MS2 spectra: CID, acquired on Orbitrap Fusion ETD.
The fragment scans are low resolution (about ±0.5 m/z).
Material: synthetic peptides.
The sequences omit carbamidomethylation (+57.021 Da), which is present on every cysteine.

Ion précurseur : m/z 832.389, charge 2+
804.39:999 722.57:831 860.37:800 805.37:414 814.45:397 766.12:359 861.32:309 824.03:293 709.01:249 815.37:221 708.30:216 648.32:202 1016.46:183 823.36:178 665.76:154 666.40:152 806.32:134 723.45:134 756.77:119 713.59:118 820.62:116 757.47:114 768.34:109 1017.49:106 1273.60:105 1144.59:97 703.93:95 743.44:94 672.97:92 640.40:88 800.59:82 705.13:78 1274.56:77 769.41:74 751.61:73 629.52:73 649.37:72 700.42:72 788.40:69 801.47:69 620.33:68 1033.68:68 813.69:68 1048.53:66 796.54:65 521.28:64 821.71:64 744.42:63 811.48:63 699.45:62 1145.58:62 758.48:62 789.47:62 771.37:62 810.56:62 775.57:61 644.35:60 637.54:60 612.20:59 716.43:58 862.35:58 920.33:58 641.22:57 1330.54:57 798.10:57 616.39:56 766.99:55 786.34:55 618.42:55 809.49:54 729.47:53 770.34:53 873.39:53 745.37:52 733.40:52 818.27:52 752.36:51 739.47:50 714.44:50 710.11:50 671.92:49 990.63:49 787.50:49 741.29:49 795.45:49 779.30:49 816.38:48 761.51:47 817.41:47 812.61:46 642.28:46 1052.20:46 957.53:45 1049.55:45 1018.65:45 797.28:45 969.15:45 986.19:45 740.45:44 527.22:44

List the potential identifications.
WPHGAVGVPDQEGISD
Confidence: firm, 99%
Close rivals: none

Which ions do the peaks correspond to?
860.37 = y8, 804.39 = b8, 1144.59 = b11, 1273.60 = b12, 1330.54 = b13, 722.57 = b14++, 766.12 = b15++, 521.28 = a5, 620.33 = a6, 648.32 = y6 or b6, 1016.46 = y10 or b10, 823.36 = precursor-H2O++, 805.37 = b8 isotope, 861.32 = y8 isotope, 1145.58 = b11 isotope, 1274.56 = b12 isotope

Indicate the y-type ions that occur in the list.
y8.